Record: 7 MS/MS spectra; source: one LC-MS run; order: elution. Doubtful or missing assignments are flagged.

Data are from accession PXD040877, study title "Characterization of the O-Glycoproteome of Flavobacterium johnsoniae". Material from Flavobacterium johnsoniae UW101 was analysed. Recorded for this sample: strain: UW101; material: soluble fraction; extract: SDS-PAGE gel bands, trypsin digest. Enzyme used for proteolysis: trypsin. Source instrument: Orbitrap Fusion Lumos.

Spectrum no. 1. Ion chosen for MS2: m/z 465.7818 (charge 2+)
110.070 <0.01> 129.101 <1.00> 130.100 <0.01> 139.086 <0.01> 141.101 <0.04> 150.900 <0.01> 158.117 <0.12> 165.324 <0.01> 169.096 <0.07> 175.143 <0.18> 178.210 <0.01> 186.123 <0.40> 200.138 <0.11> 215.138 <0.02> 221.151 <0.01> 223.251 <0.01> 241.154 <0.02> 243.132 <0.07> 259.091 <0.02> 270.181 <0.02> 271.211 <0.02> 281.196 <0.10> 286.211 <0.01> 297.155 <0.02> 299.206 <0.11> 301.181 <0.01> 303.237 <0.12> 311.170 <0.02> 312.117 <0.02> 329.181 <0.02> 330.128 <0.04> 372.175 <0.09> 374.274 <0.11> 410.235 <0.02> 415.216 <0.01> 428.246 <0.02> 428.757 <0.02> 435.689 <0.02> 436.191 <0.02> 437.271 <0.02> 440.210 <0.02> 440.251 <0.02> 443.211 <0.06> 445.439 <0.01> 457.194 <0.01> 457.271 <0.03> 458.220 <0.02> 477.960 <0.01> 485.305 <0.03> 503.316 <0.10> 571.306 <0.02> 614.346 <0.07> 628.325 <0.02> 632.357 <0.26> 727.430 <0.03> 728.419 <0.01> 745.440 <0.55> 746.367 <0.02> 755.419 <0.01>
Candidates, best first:
1. GKIEEAKK[+28.0313], probability 0.75
2. GKIEEAK[+28.0313]K, probability 0.15
The site of the modification is ambiguous.
From protein: Tetratricopeptide TPR_2 repeat protein (Fjoh_2585, A5FGQ1) | Protein's organism: Flavobacterium johnsoniae | Neutral mass: 929.549 Da
Labelled peaks (top candidate):
110.070 <0.01>[?] 129.101 <1.00>[?] 130.100 <0.01>[?] 139.086 <0.01>[?] 141.101 <0.04>[?] 150.900 <0.01>[?] 158.117 <0.12>[y1-NH3+] 165.324 <0.01>[?] 169.096 <0.07>[b2-NH3+] 175.143 <0.18>[y1+] 178.210 <0.01>[?] 186.123 <0.40>[b2+] 200.138 <0.11>[AK internal] 215.138 <0.02>[IE-CO internal] 221.151 <0.01>[?] 223.251 <0.01>[?] 241.154 <0.02>[?] 243.132 <0.07>[IE internal] 259.091 <0.02>[EE internal] 270.181 <0.02>[?] 271.211 <0.02>[a3+] 281.196 <0.10>[b3-H2O+] 286.211 <0.01>[y2-NH3+] 297.155 <0.02>[?] 299.206 <0.11>[b3+] 301.181 <0.01>[?] 303.237 <0.12>[y2+] 311.170 <0.02>[EAK-H2O internal] 312.117 <0.02>[EEA-H2O internal] 329.181 <0.02>[EAK internal] 330.128 <0.04>[EEA internal] 372.175 <0.09>[IEE internal] 374.274 <0.11>[y3+] 410.235 <0.02>[b4-H2O+] 415.216 <0.01>[?] 428.246 <0.02>[b4+] 428.757 <0.02>[y7-NH3++] 435.689 <0.02>[?] 436.191 <0.02>[?] 437.271 <0.02>[y7++] 440.210 <0.02>[?] 440.251 <0.02>[?] 443.211 <0.06>[IEEA internal] 445.439 <0.01>[?] 457.194 <0.01>[?] 457.271 <0.03>[parent-NH3++] 458.220 <0.02>[EEAK internal] 477.960 <0.01>[?] 485.305 <0.03>[y4-H2O+] 503.316 <0.10>[y4+] 571.306 <0.02>[?] 614.346 <0.07>[y5-H2O+] 628.325 <0.02>[b6+] 632.357 <0.26>[y5+] 727.430 <0.03>[y6-H2O+] 728.419 <0.01>[y6-NH3+] 745.440 <0.55>[y6+] 746.367 <0.02>[?] 755.419 <0.01>[?]

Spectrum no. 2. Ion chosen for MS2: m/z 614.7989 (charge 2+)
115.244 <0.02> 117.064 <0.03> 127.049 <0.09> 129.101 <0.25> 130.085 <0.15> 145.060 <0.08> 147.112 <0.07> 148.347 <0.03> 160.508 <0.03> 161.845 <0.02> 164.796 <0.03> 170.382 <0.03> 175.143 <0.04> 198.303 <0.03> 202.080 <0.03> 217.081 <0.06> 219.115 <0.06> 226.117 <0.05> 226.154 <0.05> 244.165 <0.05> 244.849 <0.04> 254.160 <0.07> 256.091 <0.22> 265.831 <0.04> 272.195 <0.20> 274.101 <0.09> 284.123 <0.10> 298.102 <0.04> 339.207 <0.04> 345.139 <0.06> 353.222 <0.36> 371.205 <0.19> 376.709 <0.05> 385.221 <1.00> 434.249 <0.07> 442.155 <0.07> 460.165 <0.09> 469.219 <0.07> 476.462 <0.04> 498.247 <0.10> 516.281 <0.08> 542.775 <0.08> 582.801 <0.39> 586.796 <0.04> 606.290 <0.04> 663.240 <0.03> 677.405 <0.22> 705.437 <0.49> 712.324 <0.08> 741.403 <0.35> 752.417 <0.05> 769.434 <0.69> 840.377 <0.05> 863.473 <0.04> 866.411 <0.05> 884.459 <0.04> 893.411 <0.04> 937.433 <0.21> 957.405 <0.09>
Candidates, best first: none found
Neutral mass: 1227.583 Da

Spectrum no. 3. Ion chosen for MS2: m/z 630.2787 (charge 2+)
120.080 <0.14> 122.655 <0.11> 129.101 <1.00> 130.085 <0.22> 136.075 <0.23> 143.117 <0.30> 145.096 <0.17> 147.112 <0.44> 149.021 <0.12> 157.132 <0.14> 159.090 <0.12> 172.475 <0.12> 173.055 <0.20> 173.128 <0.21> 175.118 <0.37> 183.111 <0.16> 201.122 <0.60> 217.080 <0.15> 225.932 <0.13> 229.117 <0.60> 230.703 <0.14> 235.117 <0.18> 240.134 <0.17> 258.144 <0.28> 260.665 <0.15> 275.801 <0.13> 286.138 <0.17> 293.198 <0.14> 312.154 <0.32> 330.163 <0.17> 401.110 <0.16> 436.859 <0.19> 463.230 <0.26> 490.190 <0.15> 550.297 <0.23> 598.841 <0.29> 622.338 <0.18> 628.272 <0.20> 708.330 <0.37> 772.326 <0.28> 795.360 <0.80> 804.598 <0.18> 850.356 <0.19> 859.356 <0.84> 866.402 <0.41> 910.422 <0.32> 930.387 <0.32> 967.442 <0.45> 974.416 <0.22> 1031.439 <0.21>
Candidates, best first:
1. IDTASGSYM[+15.9949]E[+14.0157]R, probability 0.85
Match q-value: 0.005 | From protein: Elongation factor P (efp, A5FFT9) | Protein's organism: Flavobacterium johnsoniae | Neutral mass: 1258.543 Da
Labelled peaks:
120.080 <0.14>[?] 122.655 <0.11>[?] 129.101 <1.00>[?] 130.085 <0.22>[?] 136.075 <0.23>[Imm-Y] 143.117 <0.30>[?] 145.096 <0.17>[?] 147.112 <0.44>[?] 149.021 <0.12>[?] 157.132 <0.14>[?] 159.090 <0.12>[?] 172.475 <0.12>[?] 173.055 <0.20>[?] 173.128 <0.21>[?] 175.118 <0.37>[y1+] 183.111 <0.16>[?] 201.122 <0.60>[a2+] 217.080 <0.15>[?] 225.932 <0.13>[?] 229.117 <0.60>[b2+] 230.703 <0.14>[?] 235.117 <0.18>[?] 240.134 <0.17>[?] 258.144 <0.28>[?] 260.665 <0.15>[?] 275.801 <0.13>[?] 286.138 <0.17>[?] 293.198 <0.14>[?] 312.154 <0.32>[b3-H2O+] 330.163 <0.17>[b3+] 401.110 <0.16>[?] 436.859 <0.19>[?] 463.230 <0.26>[?] 490.190 <0.15>[?] 550.297 <0.23>[?] 598.841 <0.29>[?] 622.338 <0.18>[?] 628.272 <0.20>[y4+] 708.330 <0.37>[y6-CH4SO+] 772.326 <0.28>[y6+] 795.360 <0.80>[y7-CH4SO+] 804.598 <0.18>[?] 850.356 <0.19>[?] 859.356 <0.84>[y7+] 866.402 <0.41>[?] 910.422 <0.32>[?] 930.387 <0.32>[y8+] 967.442 <0.45>[y9-CH4SO+] 974.416 <0.22>[?] 1031.439 <0.21>[y9+]

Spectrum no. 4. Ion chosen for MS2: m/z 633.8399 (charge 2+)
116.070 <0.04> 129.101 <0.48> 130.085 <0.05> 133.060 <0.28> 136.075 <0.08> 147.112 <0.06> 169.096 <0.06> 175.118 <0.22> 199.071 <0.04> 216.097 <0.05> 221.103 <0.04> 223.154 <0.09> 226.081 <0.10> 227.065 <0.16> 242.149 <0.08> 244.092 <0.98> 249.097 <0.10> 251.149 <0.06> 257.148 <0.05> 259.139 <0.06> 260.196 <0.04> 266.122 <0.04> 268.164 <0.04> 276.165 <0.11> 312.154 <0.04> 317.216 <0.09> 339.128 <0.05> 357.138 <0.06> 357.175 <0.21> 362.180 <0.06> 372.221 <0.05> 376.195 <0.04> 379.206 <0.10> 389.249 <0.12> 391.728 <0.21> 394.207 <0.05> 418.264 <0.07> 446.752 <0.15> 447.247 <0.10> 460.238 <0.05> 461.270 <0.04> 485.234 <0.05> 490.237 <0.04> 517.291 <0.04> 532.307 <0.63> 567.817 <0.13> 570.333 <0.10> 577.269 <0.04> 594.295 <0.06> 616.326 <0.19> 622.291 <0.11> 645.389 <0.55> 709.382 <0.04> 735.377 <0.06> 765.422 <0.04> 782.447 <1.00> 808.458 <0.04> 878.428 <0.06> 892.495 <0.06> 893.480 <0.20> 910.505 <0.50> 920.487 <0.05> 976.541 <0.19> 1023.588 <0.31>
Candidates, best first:
1. DQLQHIE[+14.0157]ITR, probability 0.90
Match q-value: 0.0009 | From protein: Tryptophan--tRNA ligase (Fjoh_0990, A5FLA4) | Protein's organism: Flavobacterium johnsoniae | Neutral mass: 1265.665 Da
Labelled peaks:
116.070 <0.04>[?] 129.101 <0.48>[?] 130.085 <0.05>[?] 133.060 <0.28>[?] 136.075 <0.08>[?] 147.112 <0.06>[?] 169.096 <0.06>[?] 175.118 <0.22>[y1+] 199.071 <0.04>[?] 216.097 <0.05>[a2+] 221.103 <0.04>[?] 223.154 <0.09>[HI-CO internal] 226.081 <0.10>[b2-H2O+] 227.065 <0.16>[b2-NH3+] 242.149 <0.08>[QL internal] 244.092 <0.98>[b2+] 249.097 <0.10>[?] 251.149 <0.06>[HI internal] 257.148 <0.05>[IE[+14.0157] internal] 259.139 <0.06>[y2-NH3+] 260.196 <0.04>[?] 266.122 <0.04>[QH internal] 268.164 <0.04>[?] 276.165 <0.11>[y2+] 312.154 <0.04>[?] 317.216 <0.09>[?] 339.128 <0.05>[?] 357.138 <0.06>[?] 357.175 <0.21>[b3+] 362.180 <0.06>[?] 372.221 <0.05>[y3-NH3+] 376.195 <0.04>[HIE[+14.0157]-H2O internal] 379.206 <0.10>[LQH internal] 389.249 <0.12>[y3+] 391.728 <0.21>[y6++] 394.207 <0.05>[HIE[+14.0157] internal] 418.264 <0.07>[?] 446.752 <0.15>[y7-H2O++] 447.247 <0.10>[y7-NH3++] 460.238 <0.05>[?] 461.270 <0.04>[?] 485.234 <0.05>[b4+] 490.237 <0.04>[?] 517.291 <0.04>[?] 532.307 <0.63>[y4+] 567.817 <0.13>[y9-NH3++] 570.333 <0.10>[?] 577.269 <0.04>[?] 594.295 <0.06>[a5+] 616.326 <0.19>[?] 622.291 <0.11>[b5+] 645.389 <0.55>[y5+] 709.382 <0.04>[?] 735.377 <0.06>[b6+] 765.422 <0.04>[y6-NH3+] 782.447 <1.00>[y6+] 808.458 <0.04>[?] 878.428 <0.06>[b7+] 892.495 <0.06>[y7-H2O+] 893.480 <0.20>[y7-NH3+] 910.505 <0.50>[y7+] 920.487 <0.05>[?] 976.541 <0.19>[?] 1023.588 <0.31>[y8+]

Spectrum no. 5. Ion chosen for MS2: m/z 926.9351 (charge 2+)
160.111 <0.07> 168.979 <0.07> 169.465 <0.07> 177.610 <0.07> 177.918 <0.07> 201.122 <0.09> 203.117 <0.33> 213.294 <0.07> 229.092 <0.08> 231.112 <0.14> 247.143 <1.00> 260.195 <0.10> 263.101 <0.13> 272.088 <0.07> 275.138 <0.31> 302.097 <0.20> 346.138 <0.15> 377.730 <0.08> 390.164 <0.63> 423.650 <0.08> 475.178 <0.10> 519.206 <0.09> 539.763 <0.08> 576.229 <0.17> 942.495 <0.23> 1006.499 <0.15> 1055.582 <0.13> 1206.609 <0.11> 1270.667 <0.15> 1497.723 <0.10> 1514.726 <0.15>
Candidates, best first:
1. [+26.0157]-TFDEGASINNNKM[+15.9949]EIK, probability 0.40
Neutral mass: 1851.856 Da
Labelled peaks:
160.111 <0.07>[?] 168.979 <0.07>[?] 169.465 <0.07>[?] 177.610 <0.07>[?] 177.918 <0.07>[?] 201.122 <0.09>[SI internal] 203.117 <0.33>[?] 213.294 <0.07>[?] 229.092 <0.08>[NN internal] 231.112 <0.14>[?] 247.143 <1.00>[a2+] 260.195 <0.10>[y2+] 263.101 <0.13>[FD internal] 272.088 <0.07>[?] 275.138 <0.31>[b2+] 302.097 <0.20>[DEG internal] 346.138 <0.15>[?] 377.730 <0.08>[?] 390.164 <0.63>[b3+] 423.650 <0.08>[?] 475.178 <0.10>[?] 519.206 <0.09>[b4+] 539.763 <0.08>[?] 576.229 <0.17>[b5+] 942.495 <0.23>[y8-CH4SO+] 1006.499 <0.15>[y8+] 1055.582 <0.13>[y9-CH4SO+] 1206.609 <0.11>[y10+] 1270.667 <0.15>[y12-CH4SO+] 1497.723 <0.10>[?] 1514.726 <0.15>[?]

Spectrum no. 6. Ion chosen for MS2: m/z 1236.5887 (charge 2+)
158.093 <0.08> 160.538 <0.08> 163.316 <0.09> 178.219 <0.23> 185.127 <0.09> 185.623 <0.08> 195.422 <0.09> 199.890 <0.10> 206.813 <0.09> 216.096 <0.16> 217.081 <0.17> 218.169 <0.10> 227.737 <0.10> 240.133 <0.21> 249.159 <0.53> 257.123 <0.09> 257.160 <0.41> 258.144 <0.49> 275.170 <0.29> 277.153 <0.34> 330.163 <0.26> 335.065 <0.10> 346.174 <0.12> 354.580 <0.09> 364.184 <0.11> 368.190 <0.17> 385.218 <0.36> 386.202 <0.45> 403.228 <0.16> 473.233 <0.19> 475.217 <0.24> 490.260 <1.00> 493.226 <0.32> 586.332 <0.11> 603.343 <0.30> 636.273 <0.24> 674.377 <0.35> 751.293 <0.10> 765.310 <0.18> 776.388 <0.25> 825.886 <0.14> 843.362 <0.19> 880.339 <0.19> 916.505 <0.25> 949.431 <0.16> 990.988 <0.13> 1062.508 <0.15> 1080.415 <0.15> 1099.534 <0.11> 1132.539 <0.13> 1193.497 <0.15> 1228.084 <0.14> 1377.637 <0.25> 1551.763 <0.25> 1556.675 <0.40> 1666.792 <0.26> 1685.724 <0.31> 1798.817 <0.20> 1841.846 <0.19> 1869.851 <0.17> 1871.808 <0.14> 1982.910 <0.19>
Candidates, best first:
1. YLSEIAEN[+0.9840]NRSYDEIALSQQK, probability 0.98
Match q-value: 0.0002 | From protein: Fused isobutyryl-CoA mutase (icmF, A5FHG1) | Protein's organism: Flavobacterium johnsoniae | Neutral mass: 2471.163 Da
Labelled peaks:
158.093 <0.08>[?] 160.538 <0.08>[?] 163.316 <0.09>[?] 178.219 <0.23>[?] 185.127 <0.09>[IA internal] 185.623 <0.08>[?] 195.422 <0.09>[?] 199.890 <0.10>[?] 206.813 <0.09>[?] 216.096 <0.16>[SQ internal] 217.081 <0.17>[SE internal] 218.169 <0.10>[?] 227.737 <0.10>[?] 240.133 <0.21>[?] 249.159 <0.53>[a2+] 257.123 <0.09>[QQ internal] 257.160 <0.41>[y2-H2O+] 258.144 <0.49>[y2-NH3+] 275.170 <0.29>[y2+] 277.153 <0.34>[b2+] 330.163 <0.26>[LSE internal] 335.065 <0.10>[?] 346.174 <0.12>[b3-H2O+] 354.580 <0.09>[?] 364.184 <0.11>[b3+] 368.190 <0.17>[?] 385.218 <0.36>[y3-H2O+] 386.202 <0.45>[y3-NH3+] 403.228 <0.16>[y3+] 473.233 <0.19>[y4-NH3+] 475.217 <0.24>[b4-H2O+] 490.260 <1.00>[y4+] 493.226 <0.32>[b4+] 586.332 <0.11>[?] 603.343 <0.30>[y5+] 636.273 <0.24>[?] 674.377 <0.35>[y6+] 751.293 <0.10>[?] 765.310 <0.18>[?] 776.388 <0.25>[y13++] 825.886 <0.14>[?] 843.362 <0.19>[b14++] 880.339 <0.19>[?] 916.505 <0.25>[y8+] 949.431 <0.16>[?] 990.988 <0.13>[?] 1062.508 <0.15>[?] 1080.415 <0.15>[?] 1099.534 <0.11>[?] 1132.539 <0.13>[?] 1193.497 <0.15>[?] 1228.084 <0.14>[parent-NH3++] 1377.637 <0.25>[?] 1551.763 <0.25>[y13+] 1556.675 <0.40>[b13+] 1666.792 <0.26>[y14+] 1685.724 <0.31>[b14+] 1798.817 <0.20>[b15+] 1841.846 <0.19>[a16+] 1869.851 <0.17>[b16+] 1871.808 <0.14>[?] 1982.910 <0.19>[b17+]

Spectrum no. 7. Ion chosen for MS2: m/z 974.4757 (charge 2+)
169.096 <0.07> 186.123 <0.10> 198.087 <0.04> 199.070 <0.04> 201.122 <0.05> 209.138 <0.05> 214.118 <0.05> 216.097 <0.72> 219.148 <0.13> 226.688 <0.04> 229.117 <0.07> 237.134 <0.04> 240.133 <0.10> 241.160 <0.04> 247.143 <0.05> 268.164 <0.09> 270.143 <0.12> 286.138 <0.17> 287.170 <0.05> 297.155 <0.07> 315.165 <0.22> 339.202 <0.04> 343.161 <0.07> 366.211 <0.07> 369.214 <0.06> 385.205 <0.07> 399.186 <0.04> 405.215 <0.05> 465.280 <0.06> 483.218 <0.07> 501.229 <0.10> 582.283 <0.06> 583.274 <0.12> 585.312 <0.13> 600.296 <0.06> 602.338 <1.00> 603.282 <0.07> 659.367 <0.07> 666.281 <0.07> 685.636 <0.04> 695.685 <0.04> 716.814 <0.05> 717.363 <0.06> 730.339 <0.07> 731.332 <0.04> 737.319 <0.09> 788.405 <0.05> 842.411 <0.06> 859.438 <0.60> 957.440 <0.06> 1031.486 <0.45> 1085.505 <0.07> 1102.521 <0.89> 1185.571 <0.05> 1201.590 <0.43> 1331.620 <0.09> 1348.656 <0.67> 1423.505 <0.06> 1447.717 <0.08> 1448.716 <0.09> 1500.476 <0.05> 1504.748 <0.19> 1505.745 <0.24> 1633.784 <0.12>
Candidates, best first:
1. TNVEGVFVAGDAADHVYR[+28.0313], probability 0.90
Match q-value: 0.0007 | From protein: Thioredoxin reductase (Fjoh_0199, A5FNI6) | Protein's organism: Flavobacterium johnsoniae | Neutral mass: 1946.937 Da
Labelled peaks:
169.096 <0.07>[?] 186.123 <0.10>[y1-NH3+] 198.087 <0.04>[b2-H2O+] 199.070 <0.04>[b2-NH3+] 201.122 <0.05>[VE-CO internal] 209.138 <0.05>[HV-CO internal] 214.118 <0.05>[NV internal] 216.097 <0.72>[b2+] 219.148 <0.13>[VF-CO internal] 226.688 <0.04>[?] 229.117 <0.07>[VE internal] 237.134 <0.04>[HV internal] 240.133 <0.10>[?] 241.160 <0.04>[?] 247.143 <0.05>[VF internal] 268.164 <0.09>[?] 270.143 <0.12>[?] 286.138 <0.17>[VEG internal] 287.170 <0.05>[a3+] 297.155 <0.07>[b3-H2O+] 315.165 <0.22>[b3+] 339.202 <0.04>[?] 343.161 <0.07>[NVE internal] 366.211 <0.07>[y2+] 369.214 <0.06>[?] 385.205 <0.07>[VEGV internal] 399.186 <0.04>[?] 405.215 <0.05>[?] 465.280 <0.06>[y3+] 483.218 <0.07>[b5-H2O+] 501.229 <0.10>[b5+] 582.283 <0.06>[b6-H2O+] 583.274 <0.12>[b6-NH3+] 585.312 <0.13>[y4-NH3+] 600.296 <0.06>[b6+] 602.338 <1.00>[y4+] 603.282 <0.07>[?] 659.367 <0.07>[?] 666.281 <0.07>[?] 685.636 <0.04>[?] 695.685 <0.04>[?] 716.814 <0.05>[?] 717.363 <0.06>[y5+] 730.339 <0.07>[b7-NH3+] 731.332 <0.04>[?] 737.319 <0.09>[?] 788.405 <0.05>[y6+] 842.411 <0.06>[y7-NH3+] 859.438 <0.60>[y7+] 957.440 <0.06>[y8-NH3+] 1031.486 <0.45>[y9+] 1085.505 <0.07>[y10-NH3+] 1102.521 <0.89>[y10+] 1185.571 <0.05>[?] 1201.590 <0.43>[y11+] 1331.620 <0.09>[y12-NH3+] 1348.656 <0.67>[y12+] 1423.505 <0.06>[?] 1447.717 <0.08>[y13+] 1448.716 <0.09>[y13+ isotope] 1500.476 <0.05>[?] 1504.748 <0.19>[y14+] 1505.745 <0.24>[y14+ isotope] 1633.784 <0.12>[y15+]